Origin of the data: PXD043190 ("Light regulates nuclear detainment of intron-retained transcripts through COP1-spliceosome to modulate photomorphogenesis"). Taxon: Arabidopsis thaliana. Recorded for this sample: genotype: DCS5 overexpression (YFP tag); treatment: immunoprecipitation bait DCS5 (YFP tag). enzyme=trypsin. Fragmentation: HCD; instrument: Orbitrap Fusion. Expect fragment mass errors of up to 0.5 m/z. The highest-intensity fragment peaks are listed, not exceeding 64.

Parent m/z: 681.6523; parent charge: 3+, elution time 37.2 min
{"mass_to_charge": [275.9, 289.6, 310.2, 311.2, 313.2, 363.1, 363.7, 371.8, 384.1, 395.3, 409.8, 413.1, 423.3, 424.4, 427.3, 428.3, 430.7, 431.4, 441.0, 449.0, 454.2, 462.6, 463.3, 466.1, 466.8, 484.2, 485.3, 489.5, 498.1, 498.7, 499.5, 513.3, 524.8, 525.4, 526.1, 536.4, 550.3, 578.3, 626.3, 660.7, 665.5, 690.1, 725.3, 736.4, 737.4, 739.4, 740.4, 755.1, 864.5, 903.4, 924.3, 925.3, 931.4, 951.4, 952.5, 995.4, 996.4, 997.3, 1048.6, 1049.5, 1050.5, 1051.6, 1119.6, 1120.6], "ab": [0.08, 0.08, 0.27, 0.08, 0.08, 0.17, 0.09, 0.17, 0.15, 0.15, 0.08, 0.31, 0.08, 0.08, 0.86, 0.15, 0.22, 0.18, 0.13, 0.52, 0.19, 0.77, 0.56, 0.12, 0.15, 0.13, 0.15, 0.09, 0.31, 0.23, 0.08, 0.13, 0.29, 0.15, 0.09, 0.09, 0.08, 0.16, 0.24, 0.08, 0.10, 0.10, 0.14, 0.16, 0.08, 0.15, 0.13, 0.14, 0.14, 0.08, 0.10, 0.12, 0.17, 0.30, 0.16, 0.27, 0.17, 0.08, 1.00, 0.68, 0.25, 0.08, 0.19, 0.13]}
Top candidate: GHDMHM(+15.99)QAAPSQAELLYK
Match confidence: 0.80
Could also be: GHDM(+15.99)HMQAAPSQAELLYK - 0.20
The fragments leave the site open.
Labelled peaks for the leading candidate:
- b5^2, 289.6
- y2, 310.2
- a4, 413.1
- y3, 423.3
- b7^2, 427.3
- b8^2, 462.6
- b9^2, 498.1
- y9^2, 524.8
- y4, 536.4
- a5, 550.3
- y5, 665.5
- b13^2, 690.1
- b6, 725.3
- y6, 736.4
- y6 M+1, 737.4
- y7, 864.5
- b8, 924.3
- y8, 951.4
- y8 M+1, 952.5
- b9, 995.4
- b9 M+1, 996.4
- y9, 1048.6
- y9 M+1, 1049.5
- y10, 1119.6
- y10 M+1, 1120.6